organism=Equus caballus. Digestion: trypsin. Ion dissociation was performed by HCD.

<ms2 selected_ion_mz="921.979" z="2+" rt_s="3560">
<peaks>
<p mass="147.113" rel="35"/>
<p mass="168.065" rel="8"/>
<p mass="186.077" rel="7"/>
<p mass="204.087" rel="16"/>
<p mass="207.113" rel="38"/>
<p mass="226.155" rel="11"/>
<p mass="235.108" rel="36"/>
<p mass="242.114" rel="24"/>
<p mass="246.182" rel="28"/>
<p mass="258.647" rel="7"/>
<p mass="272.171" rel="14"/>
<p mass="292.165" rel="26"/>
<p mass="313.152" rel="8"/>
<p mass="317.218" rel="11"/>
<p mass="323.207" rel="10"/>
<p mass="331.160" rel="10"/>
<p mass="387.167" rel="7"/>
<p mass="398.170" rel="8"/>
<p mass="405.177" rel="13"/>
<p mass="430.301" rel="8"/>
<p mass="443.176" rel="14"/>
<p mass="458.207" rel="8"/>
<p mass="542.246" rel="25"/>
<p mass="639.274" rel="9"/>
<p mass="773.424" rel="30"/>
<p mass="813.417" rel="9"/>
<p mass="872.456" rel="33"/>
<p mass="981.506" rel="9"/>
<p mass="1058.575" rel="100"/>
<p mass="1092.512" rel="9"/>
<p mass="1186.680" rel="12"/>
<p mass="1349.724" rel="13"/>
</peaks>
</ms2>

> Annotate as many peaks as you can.
y1: 147.113
y2: 246.182
y3: 317.218
y4: 430.301
y10: 1058.575
y11: 1186.680
y12: 1349.724
b2: 235.108
b4-H2O: 405.177
b6-H2O: 639.274
a2: 207.113
int. KP: 226.155
int. YK: 292.165
int. ASTA: 331.160
int. PSEE: 443.176
int. PSEEV: 542.246

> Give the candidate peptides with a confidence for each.
YASTAYKPSEEVSLAVK (confident, 99%)

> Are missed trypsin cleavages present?
No missed cleavages.

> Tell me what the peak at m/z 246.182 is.
The signal at m/z 246.182 corresponds to y2, namely the last 2 residues (VK), charge 1+.

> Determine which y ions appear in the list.
y1, y2, y3, y4, y10, y11 and y12.

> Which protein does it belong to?
Alpha-2-macroglobulin like 1 (A2ML1, F6YA47), residues 1254 to 1270; it is shared, with other genes numbering 1.